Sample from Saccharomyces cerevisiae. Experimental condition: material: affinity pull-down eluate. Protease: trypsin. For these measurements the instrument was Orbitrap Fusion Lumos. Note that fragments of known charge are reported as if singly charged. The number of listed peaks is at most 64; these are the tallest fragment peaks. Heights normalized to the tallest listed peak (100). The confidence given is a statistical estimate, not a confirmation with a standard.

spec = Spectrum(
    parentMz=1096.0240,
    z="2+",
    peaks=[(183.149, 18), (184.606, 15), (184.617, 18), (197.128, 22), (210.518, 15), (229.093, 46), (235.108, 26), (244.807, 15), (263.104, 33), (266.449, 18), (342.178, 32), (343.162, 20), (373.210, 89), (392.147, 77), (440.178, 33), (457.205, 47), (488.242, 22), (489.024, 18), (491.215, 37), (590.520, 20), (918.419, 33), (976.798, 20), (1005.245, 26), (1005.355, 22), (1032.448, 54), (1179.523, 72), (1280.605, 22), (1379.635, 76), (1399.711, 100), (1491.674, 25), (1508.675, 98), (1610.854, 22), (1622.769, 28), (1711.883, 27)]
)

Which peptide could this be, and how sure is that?
NNLDLLETVFDSLDNDPEK (prob. 99%)

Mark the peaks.
229.093	b2
235.108	int. FD-CO
263.104	int. FD
342.178	b3
343.162	int. NLD
373.210	y3
440.178	b4-NH3
457.205	b4
488.242	y4
1032.448	y9
1179.523	y10
1379.635	y12
1491.674	y13-NH3
1508.675	y13

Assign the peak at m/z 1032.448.
Peak m/z 1032.448 -> y9: the last 9 residues (DSLDNDPEK), charge 1+.